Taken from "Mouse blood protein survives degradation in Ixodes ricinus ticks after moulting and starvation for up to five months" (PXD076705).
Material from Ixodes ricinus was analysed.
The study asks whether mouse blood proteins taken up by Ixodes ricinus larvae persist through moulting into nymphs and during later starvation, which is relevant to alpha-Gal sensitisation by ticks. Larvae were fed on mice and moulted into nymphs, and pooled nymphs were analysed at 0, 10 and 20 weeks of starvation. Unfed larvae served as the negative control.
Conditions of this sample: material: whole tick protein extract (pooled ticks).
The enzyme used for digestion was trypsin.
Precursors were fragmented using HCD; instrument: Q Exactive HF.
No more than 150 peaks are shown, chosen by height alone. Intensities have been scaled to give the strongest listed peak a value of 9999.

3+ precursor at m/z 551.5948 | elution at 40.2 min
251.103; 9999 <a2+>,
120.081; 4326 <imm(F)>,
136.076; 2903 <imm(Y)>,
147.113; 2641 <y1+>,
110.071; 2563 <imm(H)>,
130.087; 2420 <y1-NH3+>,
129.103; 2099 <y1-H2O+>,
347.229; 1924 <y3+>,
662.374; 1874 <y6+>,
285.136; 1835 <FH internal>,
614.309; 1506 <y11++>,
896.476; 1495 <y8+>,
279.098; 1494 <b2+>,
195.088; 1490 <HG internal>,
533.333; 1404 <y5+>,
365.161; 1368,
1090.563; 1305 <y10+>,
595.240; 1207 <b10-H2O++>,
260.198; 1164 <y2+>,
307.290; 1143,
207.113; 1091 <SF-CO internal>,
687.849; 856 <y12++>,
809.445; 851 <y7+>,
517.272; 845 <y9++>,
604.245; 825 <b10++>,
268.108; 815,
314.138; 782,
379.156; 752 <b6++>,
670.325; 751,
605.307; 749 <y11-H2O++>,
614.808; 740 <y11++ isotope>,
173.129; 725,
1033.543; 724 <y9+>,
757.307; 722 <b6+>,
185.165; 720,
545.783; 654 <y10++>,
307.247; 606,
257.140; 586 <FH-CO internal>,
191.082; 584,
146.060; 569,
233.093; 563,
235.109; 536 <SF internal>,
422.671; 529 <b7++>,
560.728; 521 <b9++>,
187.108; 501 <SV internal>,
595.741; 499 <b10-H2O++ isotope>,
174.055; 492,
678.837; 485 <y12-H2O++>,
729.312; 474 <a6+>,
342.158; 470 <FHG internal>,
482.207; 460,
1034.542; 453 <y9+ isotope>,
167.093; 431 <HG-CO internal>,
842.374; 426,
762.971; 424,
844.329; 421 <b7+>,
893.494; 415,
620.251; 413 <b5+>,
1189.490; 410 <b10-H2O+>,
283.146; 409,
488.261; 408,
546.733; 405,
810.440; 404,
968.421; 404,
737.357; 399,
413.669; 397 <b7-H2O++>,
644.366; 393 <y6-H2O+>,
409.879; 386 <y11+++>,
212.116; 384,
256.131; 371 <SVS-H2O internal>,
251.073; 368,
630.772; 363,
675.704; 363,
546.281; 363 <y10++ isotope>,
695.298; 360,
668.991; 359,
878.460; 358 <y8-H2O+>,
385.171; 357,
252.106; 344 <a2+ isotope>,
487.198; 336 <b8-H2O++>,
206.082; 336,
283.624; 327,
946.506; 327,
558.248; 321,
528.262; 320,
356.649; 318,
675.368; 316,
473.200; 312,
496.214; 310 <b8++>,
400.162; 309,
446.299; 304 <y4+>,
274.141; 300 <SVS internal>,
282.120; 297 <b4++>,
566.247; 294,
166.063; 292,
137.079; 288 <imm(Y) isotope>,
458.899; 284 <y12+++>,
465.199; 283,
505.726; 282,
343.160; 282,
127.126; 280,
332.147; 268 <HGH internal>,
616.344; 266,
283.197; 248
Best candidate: DYFHGHSFESVSLK
Confidence: 99%
Elemental formula: C76H105N19O23
Calculated monoisotopic mass: 1651.7631 Da
Precursor mass error: -0.3 ppm
Share of listed intensity explained: 75%
Bond coverage: 12 of 13
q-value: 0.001
From protein: Putative vitellogenin (A0A6B0VFW3)
Residues: 698-711
Organism: Ixodes ricinus
Neutral mass: 1651.763 Da
Stretches of unproven order: D1-Y2